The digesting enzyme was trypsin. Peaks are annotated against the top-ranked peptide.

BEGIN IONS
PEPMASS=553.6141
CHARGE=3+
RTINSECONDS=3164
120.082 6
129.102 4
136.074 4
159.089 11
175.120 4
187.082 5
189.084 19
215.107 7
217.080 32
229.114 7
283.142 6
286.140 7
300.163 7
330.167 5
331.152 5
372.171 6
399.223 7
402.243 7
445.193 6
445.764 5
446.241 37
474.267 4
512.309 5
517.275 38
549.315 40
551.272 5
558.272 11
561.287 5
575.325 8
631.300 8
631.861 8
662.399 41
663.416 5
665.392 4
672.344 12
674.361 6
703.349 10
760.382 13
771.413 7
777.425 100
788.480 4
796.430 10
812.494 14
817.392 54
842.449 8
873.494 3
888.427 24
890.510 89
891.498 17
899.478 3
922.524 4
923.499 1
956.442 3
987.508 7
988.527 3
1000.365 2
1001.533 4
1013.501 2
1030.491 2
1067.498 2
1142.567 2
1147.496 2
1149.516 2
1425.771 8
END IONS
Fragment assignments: {"446.24": "y_5", "517.28": "y_6", "703.35": "y_7", "760.38": "y_8", "817.39": "y_9", "888.43": "y_10", "987.51": "y_11", "215.11": "b_2", "286.14": "b_3", "399.22": "b_4", "512.31": "b_5", "672.34": "b_6", "771.41": "b_7", "842.45": "b_8", "899.48": "b_9", "1142.57": "b_11", "129.10": "y_1-H2O", "372.17": "y_8-NH3²⁺", "159.09": "W immonium"}
Ranking:
* VDAILC[Carbamidomethyl]VAGGWAGGNAK (prob. 0.99)
Modifications: carbamidomethylation on C6
Calculated monoisotopic mass: 1657.8246 Da
Error: -2.5 ppm
Share of listed intensity explained: 33%
Bond coverage: 11 of 16
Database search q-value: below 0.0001